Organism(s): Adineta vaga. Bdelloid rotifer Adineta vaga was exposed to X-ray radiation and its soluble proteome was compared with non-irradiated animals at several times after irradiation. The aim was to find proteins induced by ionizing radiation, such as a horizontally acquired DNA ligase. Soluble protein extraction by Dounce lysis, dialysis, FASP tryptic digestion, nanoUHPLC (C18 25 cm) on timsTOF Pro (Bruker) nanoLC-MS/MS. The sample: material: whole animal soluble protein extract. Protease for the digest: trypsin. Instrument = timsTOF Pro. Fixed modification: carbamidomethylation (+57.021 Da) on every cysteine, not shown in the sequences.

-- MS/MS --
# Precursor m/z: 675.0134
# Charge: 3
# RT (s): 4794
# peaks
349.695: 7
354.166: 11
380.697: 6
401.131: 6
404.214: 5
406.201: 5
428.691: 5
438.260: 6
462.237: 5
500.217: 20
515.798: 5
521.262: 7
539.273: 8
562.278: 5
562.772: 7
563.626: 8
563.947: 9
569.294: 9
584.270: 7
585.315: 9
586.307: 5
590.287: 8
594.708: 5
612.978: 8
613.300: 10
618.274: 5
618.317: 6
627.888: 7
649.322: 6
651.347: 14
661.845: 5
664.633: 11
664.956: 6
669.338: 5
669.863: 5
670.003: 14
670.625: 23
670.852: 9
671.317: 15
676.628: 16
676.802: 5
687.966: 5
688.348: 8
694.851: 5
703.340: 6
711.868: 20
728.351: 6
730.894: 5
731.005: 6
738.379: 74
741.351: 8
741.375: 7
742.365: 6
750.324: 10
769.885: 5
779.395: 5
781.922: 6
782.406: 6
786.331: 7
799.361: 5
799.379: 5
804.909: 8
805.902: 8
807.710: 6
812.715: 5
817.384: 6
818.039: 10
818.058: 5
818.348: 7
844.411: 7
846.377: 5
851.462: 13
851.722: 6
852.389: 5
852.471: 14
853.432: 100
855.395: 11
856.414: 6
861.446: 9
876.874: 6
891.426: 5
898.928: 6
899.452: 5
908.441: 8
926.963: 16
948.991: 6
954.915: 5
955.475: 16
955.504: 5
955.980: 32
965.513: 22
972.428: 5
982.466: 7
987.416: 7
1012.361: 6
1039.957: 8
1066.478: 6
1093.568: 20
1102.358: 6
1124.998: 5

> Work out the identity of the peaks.
651.35 y5 | 738.38 y6 +S | 851.46 y7 +I | 965.51 y8 +N | 1093.57 y9 +Q | 711.87 y12²⁺ +SEI | 804.91 y13²⁺ +W | 853.43 y14²⁺ +P | 569.29 y14³⁺ | 926.96 y15²⁺ +F | 618.32 y15³⁺ | 955.48 y16²⁺ +G | 688.35 b6 | 817.38 b7 +E | 799.38 b7-H2O | 669.34 p-NH3³⁺ | 462.24 int(NISF) | 500.22 int(PWSE) | 613.30 int(PWSEI) | 955.98 y16²⁺ isotope

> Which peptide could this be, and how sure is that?
IGFPWSEIQNISFNDKK (99%)